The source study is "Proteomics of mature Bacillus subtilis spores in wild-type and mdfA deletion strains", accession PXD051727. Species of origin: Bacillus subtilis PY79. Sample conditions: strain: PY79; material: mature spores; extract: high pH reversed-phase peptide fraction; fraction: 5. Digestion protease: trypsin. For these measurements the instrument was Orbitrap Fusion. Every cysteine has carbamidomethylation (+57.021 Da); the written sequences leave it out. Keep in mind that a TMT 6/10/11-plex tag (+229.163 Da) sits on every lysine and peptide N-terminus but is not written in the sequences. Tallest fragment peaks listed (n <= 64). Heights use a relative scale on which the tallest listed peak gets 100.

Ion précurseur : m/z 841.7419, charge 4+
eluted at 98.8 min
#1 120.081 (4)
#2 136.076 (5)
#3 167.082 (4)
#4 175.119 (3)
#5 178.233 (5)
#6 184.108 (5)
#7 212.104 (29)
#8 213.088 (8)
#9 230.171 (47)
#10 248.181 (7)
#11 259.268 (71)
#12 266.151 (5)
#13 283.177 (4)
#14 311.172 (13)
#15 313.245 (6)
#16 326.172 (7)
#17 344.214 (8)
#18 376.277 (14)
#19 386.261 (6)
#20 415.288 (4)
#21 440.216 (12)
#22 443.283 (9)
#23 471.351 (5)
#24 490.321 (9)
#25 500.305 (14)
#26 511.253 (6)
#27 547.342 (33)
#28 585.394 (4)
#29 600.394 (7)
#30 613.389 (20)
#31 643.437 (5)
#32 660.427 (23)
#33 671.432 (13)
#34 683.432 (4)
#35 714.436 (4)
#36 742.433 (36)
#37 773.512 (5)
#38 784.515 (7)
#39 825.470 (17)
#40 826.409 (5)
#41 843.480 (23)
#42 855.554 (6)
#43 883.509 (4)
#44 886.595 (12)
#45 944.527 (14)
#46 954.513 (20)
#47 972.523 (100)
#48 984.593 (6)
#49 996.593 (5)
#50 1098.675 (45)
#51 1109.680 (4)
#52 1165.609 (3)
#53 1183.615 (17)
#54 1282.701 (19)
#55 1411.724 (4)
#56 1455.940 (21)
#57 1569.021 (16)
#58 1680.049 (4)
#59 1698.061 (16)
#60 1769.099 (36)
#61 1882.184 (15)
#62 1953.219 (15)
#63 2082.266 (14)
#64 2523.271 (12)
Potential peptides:
- NVGLETEPNVEAIAELKPDLIIGNK [0.99]
Modifications: only the fixed ones; Calculated mass: 3362.9270 Da; Precursor error: +3.4 ppm; Intensity explained: 80%; Bonds covered: 22 of 24; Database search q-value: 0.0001; Organism: Bacillus subtilis; Residues the ladder does not order: P8-N9, P18-D19
Marked peaks:
  376.277 y1
  490.321 y2
  547.342 y3
  660.427 y4
  773.512 y5
  886.595 y6
  1098.675 y8
  1455.940 y9
  1569.021 y10
  1698.061 y11
  1769.099 y12
  1882.184 y13
  1953.219 y14
  2082.266 y15
  344.214 b1
  443.283 b2
  500.305 b3
  613.389 b4
  742.433 b5
  843.480 b6
  972.523 b7
  1183.615 b9
  1411.724 b11
  984.593 y7-NH3
  1680.049 y11-H2O
  825.470 b6-H2O
  954.513 b7-H2O
  1165.609 b9-H2O
  415.288 a2
  585.394 a4
  714.436 a5
  944.527 a7
  184.108 internal-PN-CO
  212.104 internal-PN
  213.088 internal-PD
  311.172 internal-PNV
  326.172 internal-PDL
  440.216 internal-EPNV
  471.351 internal-LK
  511.253 internal-PNVEA
  600.394 internal-ELK
  671.432 internal-AELK
  683.432 internal-LKPD
  230.171 intact tag